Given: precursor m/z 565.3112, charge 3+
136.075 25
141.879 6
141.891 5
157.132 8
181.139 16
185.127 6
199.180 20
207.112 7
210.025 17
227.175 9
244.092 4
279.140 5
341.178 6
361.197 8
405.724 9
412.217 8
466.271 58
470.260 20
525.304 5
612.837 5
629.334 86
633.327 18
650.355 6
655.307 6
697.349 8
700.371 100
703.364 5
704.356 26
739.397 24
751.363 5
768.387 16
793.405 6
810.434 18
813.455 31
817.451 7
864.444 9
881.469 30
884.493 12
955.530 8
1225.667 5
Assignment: IINEPTAAAIAYGLDR(+6) (confidence 0.99)
Modifications: a heavy SILAC label on R16
Calculated monoisotopic mass: 1692.9142 Da
Mass error: -1.4 ppm
Explained intensity: 77%
Neutral mass: 1692.912 Da
Marked peaks: 136.075 [imm(Y)], 157.132 [internal-AI-CO], 181.139 [y1], 185.127 [internal-AI], 199.180 [a2], 227.175 [b2], 244.092 [internal-NE], 279.140 [y2-NH3], 412.217 [internal-PTAAA], 466.271 [y4], 470.260 [b4], 525.304 [internal-PTAAAI], 612.837 [y12²⁺], 629.334 [y5], 650.355 [b6-H2O], 700.371 [y6], 739.397 [b7], 793.405 [b8-NH3], 810.434 [b8], 813.455 [y7], 864.444 [b9-NH3], 881.469 [b9], 884.493 [y8], 955.530 [y9]

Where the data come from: Sample origin: Homo sapiens. Conditions of this sample: strain: HEK293T; material: cells; extract: FLAG pull-down of PP7-tagged RNA. enzyme=trypsin. Instrument and fragmentation method: Orbitrap Fusion, HCD.